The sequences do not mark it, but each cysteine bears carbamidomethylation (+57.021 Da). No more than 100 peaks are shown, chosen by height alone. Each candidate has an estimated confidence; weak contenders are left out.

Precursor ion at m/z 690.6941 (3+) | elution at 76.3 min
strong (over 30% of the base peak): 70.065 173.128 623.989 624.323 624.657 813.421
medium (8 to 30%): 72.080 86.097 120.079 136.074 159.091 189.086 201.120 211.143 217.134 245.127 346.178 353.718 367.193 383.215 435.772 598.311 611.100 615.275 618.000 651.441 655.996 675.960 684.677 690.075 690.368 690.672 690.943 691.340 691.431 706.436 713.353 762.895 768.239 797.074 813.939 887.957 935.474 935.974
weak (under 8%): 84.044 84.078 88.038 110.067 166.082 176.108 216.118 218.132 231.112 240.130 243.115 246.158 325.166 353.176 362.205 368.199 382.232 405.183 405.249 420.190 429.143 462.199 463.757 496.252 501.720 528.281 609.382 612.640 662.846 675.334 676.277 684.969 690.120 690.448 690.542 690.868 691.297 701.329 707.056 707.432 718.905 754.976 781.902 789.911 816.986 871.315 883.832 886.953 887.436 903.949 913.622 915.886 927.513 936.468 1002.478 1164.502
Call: SLPFTVTEGPDGYPLIHAR - secure, 99%
Elemental formula: C95H144N24O28; Bond coverage: 12 of 18; Measured neutral mass: 2069.060 Da; Residues the ladder does not order: S1-L2, G9-D11, G12-Y13, A18-R19
Fragment matches: 246.158 y2; 383.215 y3; 609.382 y5; 706.436 y6; 353.718 y6²⁺; 463.757 y8²⁺; 598.311 y11²⁺; 662.846 y12²⁺; 713.353 y13²⁺; 762.895 y14²⁺; 813.421 y15²⁺; 886.953 y16²⁺; 935.474 y17²⁺; 623.989 y17³⁺; 201.120 b2; 528.281 b5-H2O; 903.949 b17-H2O²⁺; 173.128 a2; 684.677 precursor-H2O³⁺; 346.178 int PFT; 675.334 int PFTVTE; 70.065 immonium P; 72.080 immonium V; 84.044 immonium E-H2O; 86.097 immonium L/I; 88.038 immonium D; 120.079 immonium F; 136.074 immonium Y; 624.323 y17³⁺ isotope; 624.657 y17³⁺ 2nd isotope; 935.974 y17²⁺ isotope; 936.468 y17²⁺ 2nd isotope

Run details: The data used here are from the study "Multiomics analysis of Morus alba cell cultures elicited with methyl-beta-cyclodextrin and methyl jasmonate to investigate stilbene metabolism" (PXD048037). The sample analysed here came from Morus alba. The sample: material: suspension culture cells; extract: total protein, phenol extraction, tryptic digest. Protease: trypsin. Spectra from 6550 iFunnel Q-TOF LC/MS, fragmentation method CID.